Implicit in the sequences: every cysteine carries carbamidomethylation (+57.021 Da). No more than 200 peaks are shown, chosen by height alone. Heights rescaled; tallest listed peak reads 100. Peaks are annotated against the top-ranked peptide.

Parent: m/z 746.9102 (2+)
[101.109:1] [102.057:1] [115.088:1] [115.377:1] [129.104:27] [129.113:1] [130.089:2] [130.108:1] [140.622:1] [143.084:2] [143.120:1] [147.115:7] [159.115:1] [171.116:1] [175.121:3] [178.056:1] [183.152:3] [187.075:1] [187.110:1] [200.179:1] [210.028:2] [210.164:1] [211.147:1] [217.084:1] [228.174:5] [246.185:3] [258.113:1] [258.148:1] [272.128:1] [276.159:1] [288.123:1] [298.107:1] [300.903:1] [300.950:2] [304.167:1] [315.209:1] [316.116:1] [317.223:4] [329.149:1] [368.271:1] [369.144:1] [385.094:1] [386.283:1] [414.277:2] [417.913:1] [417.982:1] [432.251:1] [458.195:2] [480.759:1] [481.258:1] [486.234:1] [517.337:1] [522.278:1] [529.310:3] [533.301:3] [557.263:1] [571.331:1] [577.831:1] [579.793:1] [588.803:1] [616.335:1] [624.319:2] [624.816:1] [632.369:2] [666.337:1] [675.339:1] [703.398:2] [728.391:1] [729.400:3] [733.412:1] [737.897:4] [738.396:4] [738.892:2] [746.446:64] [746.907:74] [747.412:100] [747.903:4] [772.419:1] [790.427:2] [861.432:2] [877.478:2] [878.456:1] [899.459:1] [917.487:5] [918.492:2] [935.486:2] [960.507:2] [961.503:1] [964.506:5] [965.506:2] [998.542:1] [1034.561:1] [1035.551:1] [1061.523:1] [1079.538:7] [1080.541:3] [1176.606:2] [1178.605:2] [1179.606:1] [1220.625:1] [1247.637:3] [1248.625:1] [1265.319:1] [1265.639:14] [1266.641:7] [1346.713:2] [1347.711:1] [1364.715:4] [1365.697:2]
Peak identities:
  147.12 y1
  246.19 y2
  317.22 y3
  432.25 y4
  533.30 y5
  632.37 y6
  877.48 y9
  964.51 y10
  1079.54 y11
  1178.61 y12
  1265.64 y13
  1364.72 y14
  228.17 b2
  315.21 b3
  414.28 b4
  529.31 b5
  616.34 b6
  960.51 b10
  480.76 b10^2
  588.80 b12^2
  1247.64 b13
  624.32 b13^2
  1346.71 b14
  129.10 y1-H2O
  130.09 y1-NH3
  1061.52 y11-H2O
  1248.63 y13-NH3
  210.16 b2-H2O
  211.15 b2-NH3
  522.28 b11-H2O^2
  579.79 b12-H2O^2
  101.11 a1
  200.18 a2
  386.28 a4
  737.90 parent-H2O^2
  738.40 parent-NH3^2
  746.91 parent^2
  143.12 int. AV-CO
  159.12 int. VS-CO
  171.12 int. AV
  187.08 int. DA
  187.11 int. VS
  217.08 int. TD
  258.15 int. SAV
  288.12 int. TDA
  130.11 y1-H2O isotope
  481.26 b10^2 isotope
  624.82 b13^2 isotope
  738.89 parent-NH3^2 isotope
  747.41 parent^2 isotope
  961.50 b10 isotope
  965.51 y10 isotope
  1080.54 y11 isotope
  1179.61 y12 isotope
  1266.64 y13 isotope
  1347.71 b14 isotope
Hits:
1. KVSVDSSSAVTDAVK - near certain, 99%
Mods: none
Formula: C62H109N17O25
Explained intensity: 71%
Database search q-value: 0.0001
From protein: Serine protease (CNY62_05420, A0A1D2LMJ5)
Protein positions: 92-106
Species: Brochothrix thermosphacta
Precursor neutral mass: 1491.806 Da
Residues the ladder does not order: S7-A9

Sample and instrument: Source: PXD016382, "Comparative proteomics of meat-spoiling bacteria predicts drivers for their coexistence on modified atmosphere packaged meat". Experimental condition: material: bacterial cells; medium: meat simulation medium; time: exponential growth phase. Cleaved with trypsin. MS instrument: Q Exactive HF-X | fragmentation: HCD.